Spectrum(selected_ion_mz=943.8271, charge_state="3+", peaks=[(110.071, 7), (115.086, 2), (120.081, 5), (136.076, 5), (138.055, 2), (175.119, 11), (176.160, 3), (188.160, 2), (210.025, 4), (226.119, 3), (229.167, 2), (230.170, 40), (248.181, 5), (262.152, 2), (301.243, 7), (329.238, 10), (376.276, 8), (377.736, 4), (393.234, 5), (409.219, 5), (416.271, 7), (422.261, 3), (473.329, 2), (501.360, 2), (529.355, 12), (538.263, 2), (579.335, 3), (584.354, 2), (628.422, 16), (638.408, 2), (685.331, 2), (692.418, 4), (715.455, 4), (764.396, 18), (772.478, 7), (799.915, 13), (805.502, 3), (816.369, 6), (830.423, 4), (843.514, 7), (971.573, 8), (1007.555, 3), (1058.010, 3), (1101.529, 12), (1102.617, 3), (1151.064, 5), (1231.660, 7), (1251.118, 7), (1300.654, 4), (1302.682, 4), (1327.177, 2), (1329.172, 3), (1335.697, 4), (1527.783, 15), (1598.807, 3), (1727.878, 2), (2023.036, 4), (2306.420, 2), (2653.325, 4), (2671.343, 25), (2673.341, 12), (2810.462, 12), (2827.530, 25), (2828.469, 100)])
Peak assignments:
230.170: tag ion
764.396: y10^2
628.422: b4
799.915: y11^2
529.355: b3
1101.529: y17^2
175.119: y1
329.238: b1
971.573: b8
301.243: a1
843.514: b7
416.271: b2
1251.118: y20^2
772.478: b6
1231.660: b10
816.369: y6
120.081: Imm-F
1151.064: y18^2
409.219: y3
715.455: b5
1302.682: b11
1598.807: y11
1102.617: b9
1007.555: b15^2
1058.010: y16^2
501.360: a3
262.152: y2
1727.878: y12
685.331: y5
538.263: y4
Interpretation: [TMT6plex]-VSLVSGAQMEAPQK[TMT6plex]EMFEFSR (confident)
Modified residues: a TMT 6/10/11-plex tag on the N-terminus and a TMT 6/10/11-plex tag on K14; Chemical formula: C119[13C]8H203N29[15N]2O37S2; Calculated monoisotopic mass: 2828.4607 Da; Mass error: -0.4 ppm; Explained intensity: 45%; Source protein: Beta/gamma crystallin domain-containing protein 2 (CRYBG2, Q8N1P7)

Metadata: The material is from Homo sapiens. Recorded for this sample: material: esophageal biopsy; multiplexed: Barrett's esophagus, paired adjacent normal and non-Barrett's control biopsies. Protease used: trypsin. Acquired on Q Exactive HF-X. Charge deconvolution was applied to those fragments whose charge was readable.